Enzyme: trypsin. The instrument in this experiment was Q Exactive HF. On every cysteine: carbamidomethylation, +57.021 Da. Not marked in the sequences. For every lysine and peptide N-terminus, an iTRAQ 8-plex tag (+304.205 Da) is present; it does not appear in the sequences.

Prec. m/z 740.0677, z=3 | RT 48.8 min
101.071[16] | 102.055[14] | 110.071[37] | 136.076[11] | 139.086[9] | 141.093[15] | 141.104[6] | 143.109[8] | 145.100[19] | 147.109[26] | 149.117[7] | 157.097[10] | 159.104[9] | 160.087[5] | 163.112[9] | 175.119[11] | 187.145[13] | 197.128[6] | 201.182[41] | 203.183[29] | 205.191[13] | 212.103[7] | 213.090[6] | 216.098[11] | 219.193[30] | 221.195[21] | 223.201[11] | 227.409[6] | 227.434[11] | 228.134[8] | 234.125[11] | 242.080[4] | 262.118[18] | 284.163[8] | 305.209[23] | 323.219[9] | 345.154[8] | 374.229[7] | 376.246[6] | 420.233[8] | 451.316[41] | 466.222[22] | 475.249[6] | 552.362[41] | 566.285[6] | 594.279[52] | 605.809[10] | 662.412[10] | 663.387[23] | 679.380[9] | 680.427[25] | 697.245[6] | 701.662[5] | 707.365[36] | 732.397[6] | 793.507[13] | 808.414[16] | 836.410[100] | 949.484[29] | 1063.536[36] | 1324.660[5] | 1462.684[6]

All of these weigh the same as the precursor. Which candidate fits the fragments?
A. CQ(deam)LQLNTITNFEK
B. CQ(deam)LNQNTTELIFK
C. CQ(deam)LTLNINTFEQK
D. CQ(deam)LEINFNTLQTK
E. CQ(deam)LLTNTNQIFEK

D

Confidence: high, 99%
Peak labels: 451.316 -> y_1, 552.362 -> y_2, 680.427 -> y_3, 793.507 -> y_4, 594.279 -> b_2, 707.365 -> b_3, 836.410 -> b_4, 949.484 -> b_5, 1063.536 -> b_6, 1324.660 -> b_8, 662.412 -> y_3-H2O, 663.387 -> y_3-NH3, 566.285 -> a_2, 679.380 -> a_3, 808.414 -> a_4, 216.098 -> int. NT, 228.134 -> int. IN, 234.125 -> int. NF-CO, 262.118 -> int. NF, 101.071 -> immonium Q, 102.055 -> immonium E